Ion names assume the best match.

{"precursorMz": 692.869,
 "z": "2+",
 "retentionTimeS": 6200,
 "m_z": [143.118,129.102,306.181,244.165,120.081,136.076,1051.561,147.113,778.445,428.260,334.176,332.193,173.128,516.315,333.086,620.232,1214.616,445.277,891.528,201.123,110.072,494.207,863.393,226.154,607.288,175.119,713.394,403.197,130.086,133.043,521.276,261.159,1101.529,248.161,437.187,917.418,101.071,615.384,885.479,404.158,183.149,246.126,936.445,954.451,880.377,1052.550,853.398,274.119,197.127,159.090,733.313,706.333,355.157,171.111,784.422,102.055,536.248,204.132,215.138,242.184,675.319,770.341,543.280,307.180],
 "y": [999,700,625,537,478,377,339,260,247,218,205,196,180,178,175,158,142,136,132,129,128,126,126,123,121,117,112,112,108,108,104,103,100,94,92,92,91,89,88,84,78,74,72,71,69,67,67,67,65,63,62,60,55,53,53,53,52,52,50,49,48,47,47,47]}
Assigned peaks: 147.113 y1 +K; 332.193 y3 +GQ; 445.277 y4 +I; 516.315 y5 +A; 615.384 y6 +V; 778.445 y7 +Y; 891.528 y8 +I; 1051.561 y9 +C[Carbamidomethyl]; 1214.616 y10 +Y; 171.111 b1 +[Carbamidomethyl]-L; 334.176 b2 +Y; 494.207 b3 +C[Carbamidomethyl]; 607.288 b4 +I; 129.102 y1-18; 130.086 y1-17; 143.118 a1; 306.181 a2; 246.126 int. C[Carbamidomethyl]I-28; 274.119 int. C[Carbamidomethyl]I; 437.187 int. YC[Carbamidomethyl]I; 101.071 immonium Q; 133.043 immonium C(cam); 136.076 immonium Y
Peptide: [Carbamidomethyl]-LYC[Carbamidomethyl]IYVAIGQK
Confidence: fairly high, 90%
PTMs: carbamidomethylation on the N-terminus and carbamidomethylation on C3
Molecular formula: C64H101N15O17S
Explained intensity: 55%
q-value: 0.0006
Protein: ATP synthase F(1) complex subunit alpha, mitochondrial (Atp5f1a, Q03265)
Residues: 242-252
Neutral mass: 1383.723 Da
Residues whose order the peaks leave open: G9-Q10

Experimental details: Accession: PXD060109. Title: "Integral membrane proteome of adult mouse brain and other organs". The sample derives from Mus musculus. Sample details: genotype: wild type; material: bladder; extract: integral membrane fraction (carbonate-extracted); time: adult. Cleavage enzyme: trypsin.